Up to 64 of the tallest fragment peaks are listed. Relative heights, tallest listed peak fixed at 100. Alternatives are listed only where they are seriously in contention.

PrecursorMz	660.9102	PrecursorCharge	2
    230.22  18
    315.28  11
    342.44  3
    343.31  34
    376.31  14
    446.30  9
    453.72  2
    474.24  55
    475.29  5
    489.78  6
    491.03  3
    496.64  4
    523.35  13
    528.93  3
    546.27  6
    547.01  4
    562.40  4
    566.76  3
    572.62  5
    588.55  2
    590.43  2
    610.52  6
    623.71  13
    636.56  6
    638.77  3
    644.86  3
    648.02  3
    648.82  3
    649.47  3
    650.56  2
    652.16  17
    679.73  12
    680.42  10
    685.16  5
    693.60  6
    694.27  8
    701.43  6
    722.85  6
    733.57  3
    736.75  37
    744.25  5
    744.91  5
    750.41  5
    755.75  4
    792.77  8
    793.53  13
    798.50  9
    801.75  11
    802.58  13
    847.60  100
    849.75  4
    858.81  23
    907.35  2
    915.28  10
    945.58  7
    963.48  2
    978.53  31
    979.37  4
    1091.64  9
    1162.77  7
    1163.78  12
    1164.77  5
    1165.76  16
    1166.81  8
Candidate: (+229.16)-LMPNLFK(+229.16)
P(correct): 99%
Alternatives: none
Mods: a TMT 6/10/11-plex tag on the N-terminus and a TMT 6/10/11-plex tag on K7
Formula: C57[13C]8H107N11[15N]2O13S
Error: +1.3 ppm
Matched intensity: 48%
Backbone bonds with an ion: 6 of 6
From protein: Dynein heavy chain 1 (PAPYR_1981, A0ABQ8UXC6)
Organism: Paratrimastix pyriformis
Observed mass: 1319.806 Da
Peak assignments:
y1+	376.31
y2+	523.35
y3+	636.56
y4+	750.41
y5+	847.60
y6+	978.53
y6++	489.78
b1+	343.31
b2+	474.24
b5+	798.50
b6+	945.58
a1+	315.28
a2+	446.30
prec-H2O++	652.16
b2+ isotope	475.29
y6+ isotope	979.37

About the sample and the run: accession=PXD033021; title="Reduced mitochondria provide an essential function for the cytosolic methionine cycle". The sample was sourced from Paratrimastix pyriformis. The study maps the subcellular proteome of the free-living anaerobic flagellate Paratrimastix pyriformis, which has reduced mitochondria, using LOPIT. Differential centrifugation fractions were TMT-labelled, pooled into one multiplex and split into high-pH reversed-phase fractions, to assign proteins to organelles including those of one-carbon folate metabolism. Recorded for this sample: material: cells; tmt channels: differential centrifugation subcellular fractions (LOPIT). The enzyme used for digestion was trypsin. Data were collected with CID fragmentation on Orbitrap Fusion. Fragment m/z values are accurate only to about 0.5.